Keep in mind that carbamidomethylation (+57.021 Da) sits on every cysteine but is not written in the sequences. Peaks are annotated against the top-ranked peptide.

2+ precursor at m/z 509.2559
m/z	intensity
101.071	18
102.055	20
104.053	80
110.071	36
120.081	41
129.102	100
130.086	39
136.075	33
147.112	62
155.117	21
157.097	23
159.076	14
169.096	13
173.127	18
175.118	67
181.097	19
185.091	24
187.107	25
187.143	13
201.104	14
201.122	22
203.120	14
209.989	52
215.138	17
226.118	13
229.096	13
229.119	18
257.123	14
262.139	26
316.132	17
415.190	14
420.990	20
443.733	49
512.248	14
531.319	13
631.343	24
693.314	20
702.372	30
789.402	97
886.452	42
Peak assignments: y1 147.11, y2 262.14, y6 631.34, y7 702.37, y8 789.40, y9 886.45, y9++ 443.73, b2 229.10, b3 316.13, y1-H2O 129.10, y1-NH3 130.09, a2 201.10, int(PS-CO) 157.10, int(SA) 159.08, int(PS) 185.09, int(ID-CO) 201.12, int(ID) 229.12, int(AAN) 257.12, int(PSAANA) 512.25, M immonium 104.05
Leading candidate: MPSAANAIDK, confident, 99%
Chemical formula: C42H72N12O15S
Precursor mass error: +1.1 ppm
Intensity explained: 60%
Bonds covered: 6 of 9
Order not fixed by the main ion series: A5-I8

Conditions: Cleavage enzyme: trypsin. Recorded on Q Exactive HF-X.